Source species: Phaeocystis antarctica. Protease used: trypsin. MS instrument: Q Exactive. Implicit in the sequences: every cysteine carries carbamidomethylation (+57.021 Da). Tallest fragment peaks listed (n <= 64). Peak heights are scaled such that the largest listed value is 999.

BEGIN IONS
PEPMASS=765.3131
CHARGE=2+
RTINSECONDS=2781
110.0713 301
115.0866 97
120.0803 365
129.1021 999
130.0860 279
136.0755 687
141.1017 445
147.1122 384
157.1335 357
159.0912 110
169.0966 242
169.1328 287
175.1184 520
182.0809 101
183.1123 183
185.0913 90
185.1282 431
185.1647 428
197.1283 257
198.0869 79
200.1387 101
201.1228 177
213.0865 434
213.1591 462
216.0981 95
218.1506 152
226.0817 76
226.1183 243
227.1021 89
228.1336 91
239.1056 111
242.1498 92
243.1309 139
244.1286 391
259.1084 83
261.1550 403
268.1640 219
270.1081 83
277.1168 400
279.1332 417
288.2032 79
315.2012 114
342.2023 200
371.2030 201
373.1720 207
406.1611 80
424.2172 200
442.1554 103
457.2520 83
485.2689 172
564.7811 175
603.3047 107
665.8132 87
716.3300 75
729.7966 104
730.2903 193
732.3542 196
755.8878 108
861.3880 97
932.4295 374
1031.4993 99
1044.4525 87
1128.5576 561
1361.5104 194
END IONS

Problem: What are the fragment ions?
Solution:
147.11 → y_1+
261.16 → y_2+
424.22 → y_3+
729.80 → y_12++
169.10 → b_2+
129.10 → y_1-H2O+
130.09 → y_1-NH3+
244.13 → y_2-NH3+
141.10 → a_2+
270.11 → int. PDG
442.16 → int. PDGGD
136.08 → immonium Y
159.09 → immonium W

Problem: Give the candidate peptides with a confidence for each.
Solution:
1) APDGGDWDEYYNK, probability 99%

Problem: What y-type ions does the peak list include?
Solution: y1, y2, y3 and y12.

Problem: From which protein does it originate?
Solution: Uncharacterized protein (PANT1444_LOCUS13378, A0A7S0EUJ4), residues 188 to 200.